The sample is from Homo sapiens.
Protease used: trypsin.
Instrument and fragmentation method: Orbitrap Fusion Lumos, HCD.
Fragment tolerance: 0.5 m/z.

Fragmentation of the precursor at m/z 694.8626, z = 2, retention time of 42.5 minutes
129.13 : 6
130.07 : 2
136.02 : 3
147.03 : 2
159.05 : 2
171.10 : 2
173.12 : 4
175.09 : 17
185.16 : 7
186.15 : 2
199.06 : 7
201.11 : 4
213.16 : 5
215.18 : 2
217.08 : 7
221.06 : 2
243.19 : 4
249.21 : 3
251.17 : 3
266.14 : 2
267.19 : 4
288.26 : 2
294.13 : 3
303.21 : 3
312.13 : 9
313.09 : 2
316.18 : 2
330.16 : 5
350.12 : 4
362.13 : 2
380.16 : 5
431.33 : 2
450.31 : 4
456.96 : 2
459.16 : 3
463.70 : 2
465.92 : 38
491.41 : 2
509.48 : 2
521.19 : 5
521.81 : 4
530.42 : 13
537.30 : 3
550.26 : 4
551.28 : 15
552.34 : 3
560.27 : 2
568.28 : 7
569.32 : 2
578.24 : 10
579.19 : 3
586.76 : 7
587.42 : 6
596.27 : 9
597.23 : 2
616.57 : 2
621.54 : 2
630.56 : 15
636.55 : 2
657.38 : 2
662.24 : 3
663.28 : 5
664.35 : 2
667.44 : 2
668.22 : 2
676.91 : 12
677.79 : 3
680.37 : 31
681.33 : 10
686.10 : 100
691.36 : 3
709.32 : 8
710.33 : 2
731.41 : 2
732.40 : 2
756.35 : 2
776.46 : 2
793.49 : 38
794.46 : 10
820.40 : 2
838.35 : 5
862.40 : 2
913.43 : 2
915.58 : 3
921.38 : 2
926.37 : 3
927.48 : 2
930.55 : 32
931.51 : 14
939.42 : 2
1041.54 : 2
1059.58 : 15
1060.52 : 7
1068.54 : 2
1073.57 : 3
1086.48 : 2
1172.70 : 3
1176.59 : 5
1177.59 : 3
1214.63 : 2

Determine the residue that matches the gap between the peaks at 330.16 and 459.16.
A gap of 129.00 fits glutamate (E), residue mass 129.04.

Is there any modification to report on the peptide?
No modifications to list.

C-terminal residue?
Arginine (R).

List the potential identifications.
ESLEHLETFKR
Probability correct: 99%

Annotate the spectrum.
y1+ = 175.09, b2-H2O+ = 199.06, b2+ = 217.08, y2+ = 303.21, b3-H2O+ = 312.13, b3+ = 330.16, y3+ = 450.31, b4+ = 459.16, y7++ = 465.92, y8++ = 530.42, y4+ = 551.28, y4+ iso1 = 552.34, a5+ = 568.28, b5-H2O+ = 578.24, b5-H2O+ iso1 = 579.19, b5+ = 596.27, b5+ iso1 = 597.23, y10++ = 630.56, y5+ = 680.37, y5+ iso1 = 681.33, prec-H2O++ = 686.10, b6-H2O+ = 691.36, b6+ = 709.32, b6+ iso1 = 710.33, y6-NH3+ = 776.46, y6+ = 793.49, y6+ iso1 = 794.46, b7-H2O+ = 820.40, b7+ = 838.35, b8-H2O+ = 921.38, y7+ = 930.55, y7+ iso1 = 931.51, b8+ = 939.42, y8-H2O+ = 1041.54, y8+ = 1059.58, y8+ iso1 = 1060.52, b9-H2O+ = 1068.54, b9+ = 1086.48, y9+ = 1172.70, b10+ = 1214.63

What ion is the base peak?
The ion prec-H2O++ accounts for m/z 686.10: the whole peptide after loss of water.